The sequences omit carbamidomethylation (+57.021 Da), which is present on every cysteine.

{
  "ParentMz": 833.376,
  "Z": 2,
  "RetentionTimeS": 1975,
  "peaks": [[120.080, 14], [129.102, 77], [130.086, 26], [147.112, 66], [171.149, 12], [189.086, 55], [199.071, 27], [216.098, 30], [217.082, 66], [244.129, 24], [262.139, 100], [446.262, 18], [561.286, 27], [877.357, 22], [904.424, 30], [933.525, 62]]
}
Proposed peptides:
- DTSQSDKDLDDALDK	very strong, 99%
Theoretical neutral mass: 1664.7377 Da | Share of listed intensity explained: 87% | Cleavages seen: 7 of 14 | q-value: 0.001 | Organism: Homo sapiens | Neutral mass: 1664.737 Da | Stretches of unproven order: D1-T2, S3-K7, L9-D10, A12-L13
Peak annotations: 147.112 is y1 | 262.139 is y2 | 446.262 is y4 | 561.286 is y5 | 904.424 is y8 | 217.082 is b2 | 877.357 is b8 | 129.102 is y1-H2O | 130.086 is y1-NH3 | 244.129 is y2-H2O | 199.071 is b2-H2O | 189.086 is a2 | 216.098 is int. SQ

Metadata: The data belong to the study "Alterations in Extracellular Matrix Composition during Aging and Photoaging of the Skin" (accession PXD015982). The sample was obtained from Homo sapiens. The sample: material: skin, inner arm (sun-protected); extract: cellular fraction (NaCl/CHAPS). Digestion: trypsin. MS used: LTQ Orbitrap Velos.